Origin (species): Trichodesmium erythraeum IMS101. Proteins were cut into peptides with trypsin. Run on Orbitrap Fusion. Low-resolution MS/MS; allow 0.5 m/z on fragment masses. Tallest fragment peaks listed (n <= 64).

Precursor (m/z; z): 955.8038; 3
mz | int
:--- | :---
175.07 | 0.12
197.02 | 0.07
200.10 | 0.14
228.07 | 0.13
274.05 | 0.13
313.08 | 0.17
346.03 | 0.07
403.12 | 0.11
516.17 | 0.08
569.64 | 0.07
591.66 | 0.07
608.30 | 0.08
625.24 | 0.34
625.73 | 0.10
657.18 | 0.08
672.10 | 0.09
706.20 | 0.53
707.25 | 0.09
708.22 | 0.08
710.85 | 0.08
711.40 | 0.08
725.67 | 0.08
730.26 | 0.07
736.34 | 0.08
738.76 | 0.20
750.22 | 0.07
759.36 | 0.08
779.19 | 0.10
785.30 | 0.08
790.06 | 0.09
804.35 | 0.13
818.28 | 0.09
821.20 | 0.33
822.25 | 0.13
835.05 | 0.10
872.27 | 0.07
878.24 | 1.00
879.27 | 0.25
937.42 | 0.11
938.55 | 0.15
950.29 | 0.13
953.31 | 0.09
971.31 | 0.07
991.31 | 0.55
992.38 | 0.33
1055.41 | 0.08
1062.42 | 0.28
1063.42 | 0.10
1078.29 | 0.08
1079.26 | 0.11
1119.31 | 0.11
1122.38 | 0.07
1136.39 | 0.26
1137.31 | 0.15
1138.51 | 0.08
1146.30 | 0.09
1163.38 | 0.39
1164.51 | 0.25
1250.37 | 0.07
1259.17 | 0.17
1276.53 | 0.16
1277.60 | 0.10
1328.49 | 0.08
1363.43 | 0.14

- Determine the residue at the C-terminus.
  Arginine (R)

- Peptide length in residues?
  26 residues long.

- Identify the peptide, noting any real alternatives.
  IAQYSEEEEGINILITALGDSSEEVR - 0.99

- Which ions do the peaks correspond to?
  175.07 is y1 | 274.05 is y2 | 403.12 is y3 | 706.20 is y6 | 878.24 is y8 | 991.31 is y9 | 1062.42 is y10 | 1163.38 is y11 | 1276.53 is y12 | 313.08 is b3 | 950.29 is b8 | 1079.26 is b9 | 1136.39 is b10 | 625.24 is b11++ | 1363.43 is b12 | 738.76 is b13++ | 1146.30 is y11-NH3 | 1119.31 is b10-NH3 | 821.20 is y7 or b7 | 707.25 is y6 M+1 | 879.27 is y8 M+1 | 992.38 is y9 M+1 | 1063.42 is y10 M+1 | 1137.31 is b10 M+1 | 1164.51 is y11 M+1 | 1277.60 is y12 M+1

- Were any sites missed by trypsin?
  There are none.